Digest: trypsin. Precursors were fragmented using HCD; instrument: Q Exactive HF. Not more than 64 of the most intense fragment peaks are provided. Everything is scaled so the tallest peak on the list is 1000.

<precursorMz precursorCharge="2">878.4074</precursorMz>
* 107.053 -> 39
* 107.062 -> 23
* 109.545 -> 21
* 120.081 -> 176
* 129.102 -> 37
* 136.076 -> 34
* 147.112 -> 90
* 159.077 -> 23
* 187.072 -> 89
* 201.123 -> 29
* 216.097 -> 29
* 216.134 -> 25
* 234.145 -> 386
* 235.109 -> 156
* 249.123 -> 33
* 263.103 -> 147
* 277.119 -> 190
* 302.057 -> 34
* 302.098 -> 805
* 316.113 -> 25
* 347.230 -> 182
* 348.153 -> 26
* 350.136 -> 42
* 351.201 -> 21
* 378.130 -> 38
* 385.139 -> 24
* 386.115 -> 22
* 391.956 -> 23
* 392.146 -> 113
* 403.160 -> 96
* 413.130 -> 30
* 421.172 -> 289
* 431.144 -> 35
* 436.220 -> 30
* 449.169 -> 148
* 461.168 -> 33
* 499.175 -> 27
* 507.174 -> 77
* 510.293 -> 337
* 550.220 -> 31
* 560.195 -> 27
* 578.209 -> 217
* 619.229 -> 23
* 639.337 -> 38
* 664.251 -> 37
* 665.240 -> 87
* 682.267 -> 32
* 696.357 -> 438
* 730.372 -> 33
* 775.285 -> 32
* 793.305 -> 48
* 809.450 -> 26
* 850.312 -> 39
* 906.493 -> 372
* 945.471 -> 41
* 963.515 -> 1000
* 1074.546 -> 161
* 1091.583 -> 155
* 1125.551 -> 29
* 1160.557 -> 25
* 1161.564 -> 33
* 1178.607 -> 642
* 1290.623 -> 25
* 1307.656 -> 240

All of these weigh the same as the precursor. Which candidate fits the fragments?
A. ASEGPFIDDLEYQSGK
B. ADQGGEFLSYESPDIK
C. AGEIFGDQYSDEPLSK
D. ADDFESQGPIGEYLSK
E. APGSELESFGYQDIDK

Choice D (ADDFESQGPIGEYLSK).

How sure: secure
Explained peaks: y1 at 147.11; y2 at 234.15; y3 at 347.23; y4 at 510.29; y5 at 639.34; y6 at 696.36; y7 at 809.45; y8 at 906.49; y9 at 963.52; y10 at 1091.58; y11 at 1178.61; y12 at 1307.66; b2 at 187.07; b3 at 302.10; b4 at 449.17; b5 at 578.21; b6 at 665.24; b7 at 793.31; b8 at 850.31; y1-H2O at 129.10; y2-H2O at 216.13; y10-NH3 at 1074.55; y11-NH3 at 1161.56; y12-NH3 at 1290.62; b5-H2O at 560.20; b7-H2O at 775.29; a2 at 159.08; a4 at 421.17; int LS at 201.12; int SQ at 216.10; int DF-CO at 235.11; int FE-CO at 249.12; int DF at 263.10; int FE at 277.12; int GEY at 350.14; int DDF at 378.13; int DFE at 392.15; int DDFE at 507.17; F immonium at 120.08; Y immonium at 136.08